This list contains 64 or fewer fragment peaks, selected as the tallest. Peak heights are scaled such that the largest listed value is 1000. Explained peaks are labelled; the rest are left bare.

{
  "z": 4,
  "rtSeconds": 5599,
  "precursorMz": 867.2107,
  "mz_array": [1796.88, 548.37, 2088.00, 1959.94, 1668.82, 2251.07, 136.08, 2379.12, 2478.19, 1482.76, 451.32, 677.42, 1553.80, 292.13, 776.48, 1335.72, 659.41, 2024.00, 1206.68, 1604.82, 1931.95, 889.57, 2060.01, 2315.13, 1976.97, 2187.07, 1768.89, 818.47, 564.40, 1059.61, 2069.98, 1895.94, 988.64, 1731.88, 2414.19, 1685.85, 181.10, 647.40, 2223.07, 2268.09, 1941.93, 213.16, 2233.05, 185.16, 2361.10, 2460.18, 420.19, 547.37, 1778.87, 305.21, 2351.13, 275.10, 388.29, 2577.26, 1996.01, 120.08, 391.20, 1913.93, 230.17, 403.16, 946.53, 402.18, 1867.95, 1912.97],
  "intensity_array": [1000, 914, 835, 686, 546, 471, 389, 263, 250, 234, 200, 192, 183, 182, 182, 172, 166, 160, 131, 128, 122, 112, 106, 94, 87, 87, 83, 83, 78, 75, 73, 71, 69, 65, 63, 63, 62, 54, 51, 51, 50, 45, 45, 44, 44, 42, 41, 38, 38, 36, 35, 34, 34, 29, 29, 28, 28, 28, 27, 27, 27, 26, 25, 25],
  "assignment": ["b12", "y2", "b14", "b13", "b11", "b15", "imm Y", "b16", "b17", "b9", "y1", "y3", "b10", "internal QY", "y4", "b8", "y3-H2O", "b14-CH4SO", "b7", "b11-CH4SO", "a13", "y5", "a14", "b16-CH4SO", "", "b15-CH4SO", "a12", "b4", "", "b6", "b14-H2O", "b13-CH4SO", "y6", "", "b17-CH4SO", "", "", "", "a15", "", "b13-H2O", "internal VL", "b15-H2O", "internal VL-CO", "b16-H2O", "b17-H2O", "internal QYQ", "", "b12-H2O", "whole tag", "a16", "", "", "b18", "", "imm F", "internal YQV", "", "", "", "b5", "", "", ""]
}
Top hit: [+304.2071]-ERLDQLFEM[+15.9949]ADQYQYQVVLVEPK[+304.2071]
ID confidence: high
Could also be: none found
PTMs: a TMTpro tag on the N-terminus, oxidation on M9 and a TMTpro tag on K23
Mass error: -0.3 ppm
Matched intensity: 92%
Bond coverage: 19 of 22
Neutral mass: 3464.814 Da
Residues whose order the peaks leave open: E1-D4

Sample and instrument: The sample analysed here came from Rattus norvegicus. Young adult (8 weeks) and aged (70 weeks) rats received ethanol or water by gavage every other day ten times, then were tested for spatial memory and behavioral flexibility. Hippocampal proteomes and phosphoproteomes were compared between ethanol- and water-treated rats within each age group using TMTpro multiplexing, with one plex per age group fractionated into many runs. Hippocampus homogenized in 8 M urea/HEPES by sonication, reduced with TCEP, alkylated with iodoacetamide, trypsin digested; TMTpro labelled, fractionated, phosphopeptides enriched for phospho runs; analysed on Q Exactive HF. Experimental condition: material: hippocampus; time: aged (70 weeks old at start); tmt mix: ethanol gavage and water gavage rats; fraction: 1. Digested with trypsin. Analysis was carried out on Q Exactive HF.